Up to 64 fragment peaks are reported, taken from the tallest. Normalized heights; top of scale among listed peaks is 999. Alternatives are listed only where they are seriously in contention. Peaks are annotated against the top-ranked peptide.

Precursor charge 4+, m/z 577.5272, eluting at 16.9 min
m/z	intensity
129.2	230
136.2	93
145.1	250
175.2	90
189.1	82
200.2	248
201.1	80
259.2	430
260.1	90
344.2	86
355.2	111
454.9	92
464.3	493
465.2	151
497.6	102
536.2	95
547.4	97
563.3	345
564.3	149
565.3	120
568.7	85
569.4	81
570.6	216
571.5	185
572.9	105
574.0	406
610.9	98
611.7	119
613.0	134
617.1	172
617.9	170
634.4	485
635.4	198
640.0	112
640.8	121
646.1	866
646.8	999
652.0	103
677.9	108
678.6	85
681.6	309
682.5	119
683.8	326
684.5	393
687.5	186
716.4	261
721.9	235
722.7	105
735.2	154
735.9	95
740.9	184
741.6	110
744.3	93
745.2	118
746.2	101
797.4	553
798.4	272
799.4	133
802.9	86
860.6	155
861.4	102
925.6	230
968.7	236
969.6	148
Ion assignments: y1 at 175.2 | y3²⁺ at 189.1 | y4 at 464.3 | y5 at 563.3 | y6 at 634.4 | y7 at 797.4 | y8 at 925.6 | y11²⁺ at 613.0 | y12²⁺ at 681.6 | y14²⁺ at 802.9 | y15²⁺ at 860.6 | y15³⁺ at 574.0 | y17²⁺ at 968.7 | y17³⁺ at 646.1 | y18³⁺ at 683.8 | b2 at 145.1 | b3 at 259.2 | b4-NH3 at 355.2 | a4 at 344.2 | Imm-Y at 136.2 | y4 13C at 465.2 | y5 13C at 564.3 | y6 13C at 635.4 | y7 13C at 798.4
First choice: SGNLSEDDKHNNAKYAVSMAR - confident
Calculated mass: 2306.0710 Da; Precursor error: +3.8 ppm; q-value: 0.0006; Neutral mass: 2306.080 Da

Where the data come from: Organism of origin: Sus scrofa domesticus. Protein cleavage by trypsin. Fragmentation mode: HCD. Expect fragment mass errors of up to 0.5 m/z.